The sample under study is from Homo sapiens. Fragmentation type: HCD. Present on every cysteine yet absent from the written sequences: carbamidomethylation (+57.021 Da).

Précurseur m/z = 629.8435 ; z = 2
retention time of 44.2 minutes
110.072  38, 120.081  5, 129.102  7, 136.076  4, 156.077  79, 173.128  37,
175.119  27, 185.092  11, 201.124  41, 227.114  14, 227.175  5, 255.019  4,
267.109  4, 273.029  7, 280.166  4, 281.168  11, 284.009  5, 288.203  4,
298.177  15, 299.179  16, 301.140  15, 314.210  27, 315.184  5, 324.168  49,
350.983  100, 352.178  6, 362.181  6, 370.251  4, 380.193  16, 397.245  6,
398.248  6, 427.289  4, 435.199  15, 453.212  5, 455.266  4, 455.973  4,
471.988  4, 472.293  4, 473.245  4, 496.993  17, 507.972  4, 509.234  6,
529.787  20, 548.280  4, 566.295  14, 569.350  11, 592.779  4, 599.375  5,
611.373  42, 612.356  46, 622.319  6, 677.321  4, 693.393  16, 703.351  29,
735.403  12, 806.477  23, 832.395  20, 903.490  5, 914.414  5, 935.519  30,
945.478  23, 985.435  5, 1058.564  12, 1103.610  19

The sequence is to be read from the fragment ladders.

The neutral mass is 1257.672 Da for the 2+ precursor at m/z 629.8435.

Here is the y series, read from the C-terminus and starting from water plus a proton (19.018):
y1 156.077: +137.059 = H
y2 227.114: +71.037 = A
y3 324.168: +97.054 = P
y4 453.212: +129.044 = E
y5 566.295: +113.083 = L/I
y6 703.351: +137.056 = H
y7 832.395: +129.044 = E
y8 945.478: +113.083 = L/I
y9 1058.564: +113.086 = L/I
How far from the last y ion to MH+? 200.12 = perhaps L/I + S, or T + V (order unknown)

b ions read from the N-terminal end; the starting point is a proton (1.007):
b2 201.124: +200.117 = perhaps L/I + S, or T + V (order unknown)
b3 314.210: +113.086 = L/I
b4 427.289: +113.079 = L/I
b6 693.393: +266.104 = perhaps E + H (order unknown)
b7 806.477: +113.084 = L/I
b8 935.519: +129.042 = E
b10 1103.610: +168.091 = perhaps A + P (order unknown)
Remainder from the last b ion to MH+ minus water: 137.06 = H

Reading, N- to C-terminus: [200.117 Da]LLEHLEPAH (unresolved stretches are given as masses). Leu and Ile weigh the same, so both are written L.

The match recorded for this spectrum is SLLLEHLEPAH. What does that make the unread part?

The gap of 200.117 is SL, calculated 200.116.
Whole peptide: calculated 1257.672 Da, measured 1257.672.

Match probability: 0.99
Annotated peaks:
m/z 156.077: y1
m/z 227.114: y2
m/z 324.168: y3
m/z 453.212: y4
m/z 566.295: y5
m/z 703.351: y6
m/z 352.178: y6(2+)
m/z 832.395: y7
m/z 945.478: y8
m/z 473.245: y8(2+)
m/z 1058.564: y9
m/z 529.787: y9(2+)
m/z 201.124: b2
m/z 314.210: b3
m/z 427.289: b4
m/z 693.393: b6
m/z 806.477: b7
m/z 935.519: b8
m/z 1103.610: b10
m/z 435.199: y4-H2O
m/z 548.280: y5-H2O
m/z 173.128: a2
m/z 227.175: internal LL
m/z 267.109: internal EH
m/z 362.181: internal LEH-H2O
m/z 380.193: internal LEH
m/z 509.234: internal EHLE
m/z 110.072: imm H